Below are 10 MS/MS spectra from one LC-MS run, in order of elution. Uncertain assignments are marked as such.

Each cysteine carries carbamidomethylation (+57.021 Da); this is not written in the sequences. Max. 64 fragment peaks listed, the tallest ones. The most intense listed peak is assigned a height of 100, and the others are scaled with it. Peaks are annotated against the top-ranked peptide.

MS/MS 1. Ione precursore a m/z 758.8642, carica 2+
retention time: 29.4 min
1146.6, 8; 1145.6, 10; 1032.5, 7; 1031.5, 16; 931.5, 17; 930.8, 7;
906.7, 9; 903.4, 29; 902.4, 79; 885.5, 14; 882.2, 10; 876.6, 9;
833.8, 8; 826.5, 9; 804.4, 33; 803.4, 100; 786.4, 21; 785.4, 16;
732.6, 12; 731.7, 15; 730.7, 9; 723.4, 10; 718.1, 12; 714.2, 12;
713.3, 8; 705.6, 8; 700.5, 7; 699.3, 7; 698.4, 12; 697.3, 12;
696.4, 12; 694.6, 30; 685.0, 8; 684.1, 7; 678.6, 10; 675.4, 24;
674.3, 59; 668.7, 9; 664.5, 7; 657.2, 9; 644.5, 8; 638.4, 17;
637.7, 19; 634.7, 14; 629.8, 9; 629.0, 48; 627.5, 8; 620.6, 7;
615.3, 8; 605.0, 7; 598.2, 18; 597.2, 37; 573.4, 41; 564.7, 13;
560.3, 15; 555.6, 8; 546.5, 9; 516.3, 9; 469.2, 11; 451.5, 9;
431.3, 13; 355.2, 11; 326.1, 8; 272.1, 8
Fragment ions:
431.3	y3
560.3	y4
674.3	y5
803.4	y6
902.4	y7
1031.5	y8
516.3	y8²⁺
1145.6	y9
573.4	y9²⁺
694.6	y11²⁺
615.3	b5
714.2	b6
785.4	y6-H2O
885.5	y7-NH3
629.0	y10-H2O²⁺
469.2	b4-NH3
597.2	b5-H2O
696.4	b6-H2O
697.3	b6-NH3
675.4	y5 isotope
804.4	y6 isotope
903.4	y7 isotope
1032.5	y8 isotope
1146.6	y9 isotope
Putative peptide: ELENEVENEQKR - confident, 99%

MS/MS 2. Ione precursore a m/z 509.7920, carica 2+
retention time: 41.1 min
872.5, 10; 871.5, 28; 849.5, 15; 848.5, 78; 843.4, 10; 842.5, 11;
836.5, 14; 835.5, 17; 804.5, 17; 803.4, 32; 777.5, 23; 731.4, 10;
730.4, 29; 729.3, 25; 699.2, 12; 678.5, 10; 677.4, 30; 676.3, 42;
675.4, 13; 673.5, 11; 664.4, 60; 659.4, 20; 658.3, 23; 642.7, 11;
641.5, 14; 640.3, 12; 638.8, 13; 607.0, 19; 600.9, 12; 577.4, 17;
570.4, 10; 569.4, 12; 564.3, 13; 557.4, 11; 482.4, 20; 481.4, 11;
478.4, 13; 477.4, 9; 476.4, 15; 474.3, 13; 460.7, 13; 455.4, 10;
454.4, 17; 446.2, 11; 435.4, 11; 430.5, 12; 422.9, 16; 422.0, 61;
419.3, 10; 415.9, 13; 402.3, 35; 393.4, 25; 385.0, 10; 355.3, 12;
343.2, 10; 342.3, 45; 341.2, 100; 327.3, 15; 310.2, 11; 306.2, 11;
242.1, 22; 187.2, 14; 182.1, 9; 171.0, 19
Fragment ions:
476.4	y4
577.4	y5
664.4	y6
777.5	y7
848.5	y8
242.1	b3
355.3	b4
327.3	a4
849.5	y8 isotope
Putative peptide: VAALSTISEK - fairly confident, 95%

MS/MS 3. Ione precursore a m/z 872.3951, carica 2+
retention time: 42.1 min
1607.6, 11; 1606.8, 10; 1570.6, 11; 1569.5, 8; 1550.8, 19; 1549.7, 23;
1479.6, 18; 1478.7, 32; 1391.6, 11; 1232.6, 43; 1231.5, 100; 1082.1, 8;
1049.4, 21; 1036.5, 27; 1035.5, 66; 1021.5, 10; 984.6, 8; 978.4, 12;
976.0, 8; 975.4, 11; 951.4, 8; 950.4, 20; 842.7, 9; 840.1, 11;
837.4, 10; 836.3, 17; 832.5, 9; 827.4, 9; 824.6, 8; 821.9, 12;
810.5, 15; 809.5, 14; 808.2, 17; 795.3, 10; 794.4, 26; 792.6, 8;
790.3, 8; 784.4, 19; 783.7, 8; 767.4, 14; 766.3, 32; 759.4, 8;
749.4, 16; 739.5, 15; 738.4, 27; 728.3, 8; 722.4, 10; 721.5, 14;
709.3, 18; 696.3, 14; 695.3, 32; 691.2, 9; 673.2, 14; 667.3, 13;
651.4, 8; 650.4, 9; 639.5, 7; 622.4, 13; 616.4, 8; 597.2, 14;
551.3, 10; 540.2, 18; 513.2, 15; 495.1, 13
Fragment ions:
695.3	y6
794.4	y7
978.4	y9
1035.5	y10
1231.5	y12
616.4	y12²⁺
1391.6	y13
1478.7	y14
1549.7	y15
1606.8	y16
513.2	b5
709.3	b7
766.3	b8
950.4	b10
1049.4	b11
728.3	b15²⁺
1569.5	b16
495.1	b5-H2O
691.2	b7-H2O
1021.5	a11
696.3	y6 isotope
767.4	b8 isotope
795.3	y7 isotope
951.4	b10 isotope
1036.5	y10 isotope
1232.6	y12 isotope
1479.6	y14 isotope
1550.8	y15 isotope
1607.6	y16 isotope
Putative peptide: HGASCPVGLAVSCSADR - confident, 99%

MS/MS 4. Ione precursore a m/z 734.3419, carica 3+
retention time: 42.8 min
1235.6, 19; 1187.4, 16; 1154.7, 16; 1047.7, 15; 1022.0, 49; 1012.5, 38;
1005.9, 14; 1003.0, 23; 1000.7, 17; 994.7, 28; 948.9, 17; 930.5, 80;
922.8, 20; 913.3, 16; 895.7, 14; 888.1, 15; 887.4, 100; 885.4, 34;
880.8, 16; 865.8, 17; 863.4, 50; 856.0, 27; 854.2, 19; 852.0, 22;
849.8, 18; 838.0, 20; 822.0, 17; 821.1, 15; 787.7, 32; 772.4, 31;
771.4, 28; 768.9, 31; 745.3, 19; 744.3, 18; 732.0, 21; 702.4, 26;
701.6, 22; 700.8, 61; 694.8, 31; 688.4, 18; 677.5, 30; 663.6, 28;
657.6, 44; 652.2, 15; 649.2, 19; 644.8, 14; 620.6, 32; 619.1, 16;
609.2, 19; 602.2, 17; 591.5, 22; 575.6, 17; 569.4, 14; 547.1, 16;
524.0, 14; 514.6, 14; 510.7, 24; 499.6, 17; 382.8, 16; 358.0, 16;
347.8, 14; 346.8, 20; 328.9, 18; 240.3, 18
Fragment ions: none
Putative peptide: unknown

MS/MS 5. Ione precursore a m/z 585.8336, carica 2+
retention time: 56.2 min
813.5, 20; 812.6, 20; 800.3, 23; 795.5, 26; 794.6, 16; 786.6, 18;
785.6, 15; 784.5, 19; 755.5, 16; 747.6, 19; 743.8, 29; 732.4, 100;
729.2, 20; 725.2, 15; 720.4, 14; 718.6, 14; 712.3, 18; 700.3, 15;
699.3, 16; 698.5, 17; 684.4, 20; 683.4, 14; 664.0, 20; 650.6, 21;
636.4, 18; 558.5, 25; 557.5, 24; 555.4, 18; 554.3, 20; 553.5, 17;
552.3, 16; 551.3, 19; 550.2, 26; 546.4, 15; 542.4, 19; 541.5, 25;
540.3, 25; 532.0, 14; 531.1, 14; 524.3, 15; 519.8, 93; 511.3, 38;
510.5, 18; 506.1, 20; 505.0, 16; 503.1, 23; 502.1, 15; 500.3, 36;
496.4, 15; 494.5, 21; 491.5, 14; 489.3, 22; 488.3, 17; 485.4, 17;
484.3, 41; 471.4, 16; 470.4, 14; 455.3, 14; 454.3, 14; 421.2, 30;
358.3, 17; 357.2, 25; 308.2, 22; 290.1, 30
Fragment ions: none
Putative peptide: no peptide assigned

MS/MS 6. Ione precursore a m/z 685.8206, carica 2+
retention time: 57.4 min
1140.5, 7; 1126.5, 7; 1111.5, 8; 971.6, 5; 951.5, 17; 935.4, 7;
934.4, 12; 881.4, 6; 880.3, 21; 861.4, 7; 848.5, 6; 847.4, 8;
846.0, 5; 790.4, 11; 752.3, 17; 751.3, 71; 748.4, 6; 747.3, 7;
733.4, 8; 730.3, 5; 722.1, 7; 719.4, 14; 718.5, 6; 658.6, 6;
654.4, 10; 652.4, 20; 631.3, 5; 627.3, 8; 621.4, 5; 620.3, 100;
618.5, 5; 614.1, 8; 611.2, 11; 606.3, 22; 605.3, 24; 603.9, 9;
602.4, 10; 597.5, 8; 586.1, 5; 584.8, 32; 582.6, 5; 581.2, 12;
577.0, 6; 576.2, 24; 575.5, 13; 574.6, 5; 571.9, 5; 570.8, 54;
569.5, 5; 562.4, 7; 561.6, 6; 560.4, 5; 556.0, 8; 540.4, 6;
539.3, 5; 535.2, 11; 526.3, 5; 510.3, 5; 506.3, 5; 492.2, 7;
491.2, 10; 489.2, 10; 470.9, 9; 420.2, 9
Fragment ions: none
Putative peptide: unassigned

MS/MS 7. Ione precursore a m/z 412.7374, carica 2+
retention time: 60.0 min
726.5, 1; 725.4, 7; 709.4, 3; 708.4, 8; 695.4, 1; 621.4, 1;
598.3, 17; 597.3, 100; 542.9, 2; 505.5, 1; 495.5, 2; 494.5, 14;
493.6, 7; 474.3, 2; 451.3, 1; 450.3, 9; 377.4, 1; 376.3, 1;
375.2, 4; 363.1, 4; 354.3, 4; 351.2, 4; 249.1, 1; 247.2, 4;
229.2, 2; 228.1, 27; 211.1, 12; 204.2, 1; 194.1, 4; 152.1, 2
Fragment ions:
204.2	y2
450.3	y4
597.3	y5
228.1	b2
375.2	b3
211.1	b2-NH3
376.3	b3 isotope
451.3	y4 isotope
598.3	y5 isotope
Putative peptide: NLFFVGK - tentative, 60%

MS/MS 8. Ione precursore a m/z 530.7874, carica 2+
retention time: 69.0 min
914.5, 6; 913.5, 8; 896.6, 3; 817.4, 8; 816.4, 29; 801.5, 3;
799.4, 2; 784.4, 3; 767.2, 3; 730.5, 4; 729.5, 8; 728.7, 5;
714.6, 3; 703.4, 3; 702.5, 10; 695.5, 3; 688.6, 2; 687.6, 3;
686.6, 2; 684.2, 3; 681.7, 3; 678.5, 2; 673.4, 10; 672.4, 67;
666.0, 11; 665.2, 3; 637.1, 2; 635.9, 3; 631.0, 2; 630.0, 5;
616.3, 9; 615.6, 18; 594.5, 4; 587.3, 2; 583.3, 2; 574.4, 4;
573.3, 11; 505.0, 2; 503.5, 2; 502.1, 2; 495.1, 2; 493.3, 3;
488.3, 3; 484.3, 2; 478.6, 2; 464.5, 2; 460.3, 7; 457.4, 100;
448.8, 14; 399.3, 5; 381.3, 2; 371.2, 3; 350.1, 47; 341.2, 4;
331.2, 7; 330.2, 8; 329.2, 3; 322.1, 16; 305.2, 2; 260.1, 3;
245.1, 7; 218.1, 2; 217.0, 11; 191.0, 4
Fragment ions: none
Putative peptide: not identified

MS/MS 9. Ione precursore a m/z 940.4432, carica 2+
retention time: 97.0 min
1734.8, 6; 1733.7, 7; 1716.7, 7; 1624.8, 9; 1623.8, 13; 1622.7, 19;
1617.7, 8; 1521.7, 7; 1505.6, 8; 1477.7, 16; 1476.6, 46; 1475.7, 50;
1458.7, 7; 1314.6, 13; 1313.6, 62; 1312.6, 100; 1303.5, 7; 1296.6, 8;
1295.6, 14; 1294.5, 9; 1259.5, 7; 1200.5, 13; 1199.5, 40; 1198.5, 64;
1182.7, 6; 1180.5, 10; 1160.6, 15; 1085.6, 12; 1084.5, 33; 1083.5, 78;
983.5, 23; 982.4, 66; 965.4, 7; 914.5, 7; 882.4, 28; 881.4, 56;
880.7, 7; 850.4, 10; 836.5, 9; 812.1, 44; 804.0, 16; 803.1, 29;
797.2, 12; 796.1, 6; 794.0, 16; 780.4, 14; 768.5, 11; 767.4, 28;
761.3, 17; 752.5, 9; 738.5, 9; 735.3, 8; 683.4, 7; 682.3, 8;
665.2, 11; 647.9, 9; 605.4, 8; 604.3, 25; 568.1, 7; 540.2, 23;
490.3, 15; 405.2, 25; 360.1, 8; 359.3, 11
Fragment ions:
604.3	y5
767.4	y6
881.4	y7
982.4	y8
1083.5	y9
1198.5	y10
1312.6	y11
1475.7	y12
738.5	y12²⁺
1622.7	y13
812.1	y13²⁺
405.2	b3
568.1	b4
682.3	b5
797.2	b6
1733.7	b14
965.4	y8-NH3
1180.5	y10-H2O
1294.5	y11-H2O
1295.6	y11-NH3
647.9	y11-H2O²⁺
1458.7	y12-NH3
803.1	y13-H2O²⁺
665.2	b5-NH3
780.4	b6-NH3
1259.5	b10-NH3
1617.7	b13-NH3
1716.7	b14-NH3
540.2	a4
605.4	y5 isotope
768.5	y6 isotope
882.4	y7 isotope
983.5	y8 isotope
1084.5	y9 isotope
1199.5	y10 isotope
1296.6	y11-NH3 isotope
1313.6	y11 isotope
1476.6	y12 isotope
1623.8	y13 isotope
1734.8	b14 isotope
Putative peptide: WAFYNDTTNYQMVVK - confident, 99%

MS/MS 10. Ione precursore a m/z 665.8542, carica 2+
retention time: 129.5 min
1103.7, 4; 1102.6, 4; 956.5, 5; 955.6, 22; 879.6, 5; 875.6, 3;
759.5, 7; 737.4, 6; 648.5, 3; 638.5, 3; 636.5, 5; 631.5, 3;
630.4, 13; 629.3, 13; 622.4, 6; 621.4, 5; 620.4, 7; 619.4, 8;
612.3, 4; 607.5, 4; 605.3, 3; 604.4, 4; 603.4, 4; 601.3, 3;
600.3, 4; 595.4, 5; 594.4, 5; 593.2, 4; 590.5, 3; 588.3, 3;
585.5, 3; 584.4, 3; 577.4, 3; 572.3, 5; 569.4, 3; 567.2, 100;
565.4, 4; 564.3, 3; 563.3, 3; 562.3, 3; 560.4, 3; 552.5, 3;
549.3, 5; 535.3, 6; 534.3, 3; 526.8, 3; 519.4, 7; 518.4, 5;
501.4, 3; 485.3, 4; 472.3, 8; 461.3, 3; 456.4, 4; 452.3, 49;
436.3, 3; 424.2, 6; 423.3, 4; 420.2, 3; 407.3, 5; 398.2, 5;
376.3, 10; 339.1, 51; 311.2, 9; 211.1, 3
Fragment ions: none
Putative peptide: unidentified

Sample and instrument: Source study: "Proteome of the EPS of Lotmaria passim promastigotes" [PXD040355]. Late-log promastigotes were incubated 16 h in serum-free BHT. The supernatant was filtered and ultracentrifuged at 100,000 x g. The pellet was concentrated by short SDS-PAGE, in-gel trypsin digested, desalted on C18, and analysed by reversed-phase LC-MS/MS on an LTQ Orbitrap Velos. Protein digestion was performed with trypsin. The peptide ions were fragmented by CID; the mass spectrometer was LTQ Orbitrap Velos. Fragments were measured at unit resolution, so match them within 0.5 m/z.